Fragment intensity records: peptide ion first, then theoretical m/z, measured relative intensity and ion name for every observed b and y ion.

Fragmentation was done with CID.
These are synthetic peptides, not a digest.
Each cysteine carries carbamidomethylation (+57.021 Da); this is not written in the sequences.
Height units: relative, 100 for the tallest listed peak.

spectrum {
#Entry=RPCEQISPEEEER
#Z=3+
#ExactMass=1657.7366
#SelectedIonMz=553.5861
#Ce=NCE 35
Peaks
254.161 | 2 = b_2
304.162 | 1 = y_2
336.150 | 4 = b_5++
392.692 | 19 = b_6++
394.675 | 63 = y_6++
414.192 | 5 = b_3
433.204 | 2 = y_3
436.208 | 100 = b_7++
438.191 | 34 = y_7++
484.735 | 1 = b_8++
494.733 | 3 = y_8++
543.234 | 3 = b_4
562.247 | 3 = y_4
613.777 | 3 = b_10++
671.293 | 11 = b_5
678.298 | 2 = b_11++
691.289 | 3 = y_5
703.299 | 3 = y_11++
742.820 | 2 = b_12++
784.377 | 16 = b_6
788.342 | 62 = y_6
871.409 | 22 = b_7
875.374 | 16 = y_7
988.458 | 1 = y_8
}

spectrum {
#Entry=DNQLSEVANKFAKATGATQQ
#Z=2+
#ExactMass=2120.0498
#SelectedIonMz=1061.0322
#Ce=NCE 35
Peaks
358.136 | 6 = b_3
376.183 | 4 = y_3
447.220 | 2 = y_4
471.220 | 7 = b_4
504.241 | 15 = y_5
550.273 | 2 = b_10++
558.252 | 2 = b_5
605.289 | 8 = y_6
623.807 | 3 = b_11++
632.836 | 2 = y_12++
659.325 | 4 = b_12++
676.326 | 10 = y_7
687.294 | 3 = b_6
717.889 | 2 = y_14++
723.373 | 2 = b_13++
758.891 | 3 = b_14++
782.410 | 2 = y_15++
786.363 | 9 = b_7
804.421 | 21 = y_8
825.926 | 6 = y_16++
837.926 | 2 = b_16++
857.400 | 7 = b_8
873.444 | 8 = b_17++
875.458 | 17 = y_9
882.468 | 8 = y_17++
923.968 | 8 = b_18++
946.497 | 22 = y_18++
971.443 | 8 = b_9
987.998 | 96 = b_19++
1003.519 | 100 = y_19++
1022.527 | 26 = y_10
1099.538 | 4 = b_10
1150.621 | 9 = y_11
1246.606 | 13 = b_11
1264.664 | 15 = y_12
1317.643 | 21 = b_12
1335.702 | 24 = y_13
1434.770 | 10 = y_14
1445.738 | 17 = b_13
1516.775 | 12 = b_14
1563.812 | 4 = y_15
1617.823 | 12 = b_15
1650.845 | 6 = y_16
1674.845 | 4 = b_16
1745.882 | 8 = b_17
1763.929 | 1 = y_17
1846.929 | 3 = b_18
}

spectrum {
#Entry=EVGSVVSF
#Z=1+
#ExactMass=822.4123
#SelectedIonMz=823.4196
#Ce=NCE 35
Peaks
253.118 | 2 = y_2
286.140 | 5 = b_3
352.187 | 5 = y_3
373.172 | 7 = b_4
451.255 | 7 = y_4
472.240 | 48 = b_5
538.287 | 4 = y_5
571.309 | 100 = b_6
595.309 | 21 = y_6
658.341 | 70 = b_7
}

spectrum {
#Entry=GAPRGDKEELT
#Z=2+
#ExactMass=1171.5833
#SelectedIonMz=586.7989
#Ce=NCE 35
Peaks
226.119 | 3 = b_3
233.150 | 2 = y_2
277.638 | 2 = b_6++
341.685 | 5 = b_7++
362.192 | 2 = y_3
367.682 | 2 = y_6++
382.220 | 5 = b_4
406.206 | 14 = b_8++
439.241 | 2 = b_5
470.728 | 70 = b_9++
474.243 | 2 = y_8++
491.235 | 9 = y_4
522.770 | 28 = y_9++
527.270 | 100 = b_10++
554.268 | 25 = b_6
558.288 | 15 = y_10++
619.330 | 3 = y_5
682.363 | 13 = b_7
791.378 | 3 = y_7
811.406 | 10 = b_8
940.448 | 10 = b_9
1044.532 | 1 = y_9
1053.532 | 1 = b_10
}

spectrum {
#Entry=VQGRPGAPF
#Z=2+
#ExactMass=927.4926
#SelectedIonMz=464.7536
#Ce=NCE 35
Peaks
166.086 | 3 = y_1
228.134 | 27 = b_2
263.139 | 61 = y_2
285.156 | 1 = b_3
333.688 | 2 = b_7++
334.176 | 2 = y_3
382.214 | 21 = b_8++
391.198 | 4 = y_4
415.219 | 28 = y_8++
441.257 | 26 = b_4
488.250 | 20 = y_5
595.331 | 2 = b_6
644.352 | 2 = y_6
666.368 | 67 = b_7
701.373 | 100 = y_7
763.421 | 2 = b_8
829.432 | 3 = y_8
}

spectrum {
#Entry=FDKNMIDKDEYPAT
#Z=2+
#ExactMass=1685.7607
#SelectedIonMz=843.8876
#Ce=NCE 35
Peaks
263.103 | 1 = b_2
288.155 | 24 = y_3
391.198 | 2 = b_3
432.700 | 1 = b_7++
451.219 | 8 = y_4
505.241 | 6 = b_4
526.251 | 1 = y_9++
554.261 | 2 = b_9++
580.261 | 2 = y_5
591.771 | 2 = y_10++
618.782 | 3 = b_10++
636.281 | 8 = b_5
648.792 | 3 = y_11++
695.288 | 2 = y_6
700.314 | 10 = b_11++
712.840 | 44 = y_12++
748.840 | 11 = b_12++
749.365 | 29 = b_6
770.353 | 17 = y_13++
784.359 | 100 = b_13++
823.383 | 15 = y_7
864.392 | 13 = b_7
938.410 | 17 = y_8
992.487 | 8 = b_8
1051.494 | 11 = y_9
1107.514 | 9 = b_9
1182.535 | 5 = y_10
1236.557 | 14 = b_10
1296.578 | 7 = y_11
1399.620 | 87 = b_11
}

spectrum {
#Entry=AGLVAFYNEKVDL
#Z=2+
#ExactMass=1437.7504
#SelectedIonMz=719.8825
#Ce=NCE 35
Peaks
242.150 | 4 = b_3
247.129 | 11 = y_2
341.218 | 8 = b_4
346.197 | 2 = y_3
412.255 | 9 = b_5
474.292 | 7 = y_4
514.258 | 3 = y_8++
547.287 | 6 = b_10++
559.324 | 15 = b_6
596.822 | 5 = b_11++
599.311 | 2 = y_10++
603.335 | 8 = y_5
654.335 | 100 = b_12++
655.853 | 5 = y_11++
684.364 | 2 = y_12++
722.387 | 1 = b_7
836.430 | 3 = b_8
880.441 | 25 = y_7
965.473 | 7 = b_9
1027.510 | 27 = y_8
1093.568 | 15 = b_10
1098.547 | 25 = y_9
1192.636 | 41 = b_11
1197.615 | 4 = y_10
1307.663 | 3 = b_12
}

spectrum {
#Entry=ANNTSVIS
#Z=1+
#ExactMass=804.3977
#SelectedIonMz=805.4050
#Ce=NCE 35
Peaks
401.178 | 7 = b_4
488.210 | 7 = b_5
506.282 | 3 = y_5
587.278 | 64 = b_6
620.325 | 4 = y_6
700.362 | 100 = b_7
}

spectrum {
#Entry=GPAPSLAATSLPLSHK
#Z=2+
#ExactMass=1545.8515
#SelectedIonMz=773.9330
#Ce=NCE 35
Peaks
284.172 | 1 = y_2
371.204 | 3 = y_3
410.203 | 2 = b_5
484.288 | 2 = y_4
523.287 | 9 = b_6
569.335 | 2 = y_11++
581.341 | 42 = y_5
594.325 | 8 = b_7
661.377 | 100 = y_13++
665.362 | 9 = b_8
694.425 | 11 = y_6
696.896 | 13 = y_14++
700.880 | 5 = b_15++
745.422 | 75 = y_15++
766.409 | 3 = b_9
781.457 | 11 = y_7
853.441 | 4 = b_10
882.504 | 28 = y_8
953.541 | 32 = y_9
966.525 | 12 = b_11
1024.579 | 34 = y_10
1137.663 | 5 = y_11
1176.662 | 4 = b_13
1224.695 | 3 = y_12
1263.694 | 2 = b_14
1321.747 | 9 = y_13
1392.785 | 3 = y_14
1400.753 | 3 = b_15
}

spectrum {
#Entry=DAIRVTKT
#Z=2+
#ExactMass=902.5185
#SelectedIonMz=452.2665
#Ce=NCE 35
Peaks
187.071 | 17 = b_2
228.632 | 3 = b_4++
248.160 | 9 = y_2
300.155 | 7 = b_3
328.690 | 5 = b_6++
349.208 | 5 = y_3
359.235 | 10 = y_6++
392.737 | 91 = b_7++
394.753 | 100 = y_7++
456.257 | 3 = b_4
555.325 | 26 = b_5
604.378 | 14 = y_5
656.373 | 83 = b_6
717.462 | 16 = y_6
784.468 | 43 = b_7
}

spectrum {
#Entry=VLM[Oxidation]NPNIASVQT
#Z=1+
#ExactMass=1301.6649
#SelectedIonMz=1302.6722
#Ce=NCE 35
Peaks
474.238 | 2 = b_4
505.262 | 1 = y_5
571.291 | 1 = b_5
618.346 | 1 = y_6
685.334 | 7 = b_6
798.418 | 41 = b_7
829.441 | 33 = y_8
869.455 | 50 = b_8
943.484 | 8 = y_9
956.487 | 23 = b_9
1055.555 | 100 = b_10
1090.520 | 5 = y_10
1183.614 | 61 = b_11
1203.604 | 2 = y_11
}

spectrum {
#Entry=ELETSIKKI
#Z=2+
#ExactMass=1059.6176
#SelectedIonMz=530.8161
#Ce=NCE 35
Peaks
243.134 | 20 = b_2
260.197 | 36 = y_2
345.231 | 16 = y_6++
372.177 | 7 = b_3
388.292 | 26 = y_3
401.221 | 23 = b_7++
409.753 | 25 = y_7++
465.269 | 100 = b_8++
466.295 | 40 = y_8++
473.224 | 5 = b_4
501.376 | 14 = y_4
560.256 | 3 = b_5
588.408 | 33 = y_5
673.340 | 7 = b_6
689.456 | 62 = y_6
801.435 | 7 = b_7
818.498 | 52 = y_7
929.530 | 28 = b_8
931.582 | 1 = y_8
}

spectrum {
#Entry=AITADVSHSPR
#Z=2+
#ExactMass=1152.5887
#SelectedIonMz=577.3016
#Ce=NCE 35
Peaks
175.119 | 2 = y_1
185.128 | 4 = b_2
272.172 | 8 = y_2
286.176 | 6 = b_3
341.685 | 4 = y_6++
357.213 | 1 = b_4
359.204 | 22 = y_3
399.199 | 6 = y_7++
434.717 | 13 = y_8++
472.240 | 7 = b_5
485.241 | 100 = y_9++
496.263 | 15 = y_4
541.783 | 9 = y_10++
583.295 | 21 = y_5
658.341 | 2 = b_7
682.363 | 21 = y_6
795.400 | 8 = b_8
797.390 | 25 = y_7
868.427 | 14 = y_8
882.432 | 8 = b_9
969.475 | 30 = y_9
}

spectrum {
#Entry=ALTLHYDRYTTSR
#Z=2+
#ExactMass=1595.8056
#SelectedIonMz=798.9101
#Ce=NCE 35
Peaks
262.151 | 4 = y_2
286.176 | 7 = b_3
363.199 | 3 = y_3
392.209 | 3 = y_6++
399.260 | 2 = b_4
464.246 | 6 = y_4
531.254 | 1 = y_8++
536.319 | 19 = b_5
567.291 | 2 = b_9++
599.784 | 5 = y_9++
617.814 | 2 = b_10++
627.310 | 46 = y_5
656.326 | 9 = y_10++
668.338 | 5 = b_11++
699.382 | 19 = b_6
706.849 | 10 = y_11++
711.854 | 5 = b_12++
763.392 | 6 = y_12++
783.411 | 100 = y_6
814.409 | 72 = b_7
898.438 | 5 = y_7
970.510 | 10 = b_8
1061.501 | 3 = y_8
1133.574 | 5 = b_9
1198.560 | 2 = y_9
1234.621 | 3 = b_10
1335.669 | 4 = b_11
1422.701 | 9 = b_12
}